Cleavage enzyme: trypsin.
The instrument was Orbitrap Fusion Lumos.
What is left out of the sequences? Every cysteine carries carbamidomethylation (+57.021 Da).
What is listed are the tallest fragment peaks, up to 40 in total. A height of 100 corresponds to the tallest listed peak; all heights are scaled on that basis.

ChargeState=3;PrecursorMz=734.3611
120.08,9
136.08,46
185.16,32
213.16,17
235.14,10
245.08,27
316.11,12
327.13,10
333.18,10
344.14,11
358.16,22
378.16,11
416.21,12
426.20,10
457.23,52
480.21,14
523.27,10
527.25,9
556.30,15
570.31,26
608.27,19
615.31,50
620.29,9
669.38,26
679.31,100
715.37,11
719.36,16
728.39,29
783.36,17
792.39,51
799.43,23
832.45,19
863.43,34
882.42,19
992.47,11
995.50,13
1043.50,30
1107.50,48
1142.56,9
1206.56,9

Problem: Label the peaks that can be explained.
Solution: y3+ +ADK (333.18), y4+ +M(+15.99) (480.21), y5+ +Q (608.27), y6+ +A (679.31), y7+ +I (792.39), y8+ +A (863.43), y9+ +E (992.47), y10+ +D (1107.50), y11+ +V (1206.56), b2+ +IV (213.16), b4+ +DE (457.23), b5+ +I (570.31), b6+ +V (669.38), b7+ +Y (832.45), b8+ +Y (995.50), y4-CH4SO+ (416.21), y6-CH4SO+ (615.31), y7-CH4SO+ (728.39), y8-CH4SO+ (799.43), y10-CH4SO+ (1043.50), y11-CH4SO+ (1142.56), a2+ (185.16), internal-DE (245.08), internal-DEA (316.11), internal-YY (327.13), internal-VDE (344.14), internal-DEI (358.16), internal-YVD (378.16), internal-VYY (426.20), Y immonium (136.08)

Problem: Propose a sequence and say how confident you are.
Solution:
1. IVDEIVYYVDEAIAQM(+15.99)ADK (prob. 99%)

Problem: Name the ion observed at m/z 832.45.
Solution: m/z 832.45 is assigned as b7+, that is, the first 7 residues (IVDEIVY), charge 1+.

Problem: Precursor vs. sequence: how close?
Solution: Calculation gives m/z 734.3609, hence an error of +0.2 ppm.